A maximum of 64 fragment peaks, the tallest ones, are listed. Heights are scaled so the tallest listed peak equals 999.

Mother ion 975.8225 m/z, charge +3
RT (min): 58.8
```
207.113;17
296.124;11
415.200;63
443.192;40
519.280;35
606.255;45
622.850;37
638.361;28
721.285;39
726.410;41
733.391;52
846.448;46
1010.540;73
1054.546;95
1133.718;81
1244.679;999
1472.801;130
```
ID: [Gln->pyro-Glu]-QPSFYDVSLVDGYNLPVSVTNKPSSTK, fairly confident, 90%
PTMs: cyclisation to pyroglutamate on the N-terminus
Calculated monoisotopic mass: 2924.4444 Da
Precursor error: +0.4 ppm
Share of listed intensity explained: 72%
Bonds covered: 7 of 26
Order not fixed by the main ion series: Q1-S3, V7-D11, G12-L15, P16-K22, P23-K27
Fragment ions: y5 519.280; y12 1244.679; y12²⁺ 622.850; y16²⁺ 846.448; b3 296.124; b4 443.192; b5 606.255; b6 721.285; a4 415.200

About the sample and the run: Digested with trypsin. MS instrument: Q Exactive.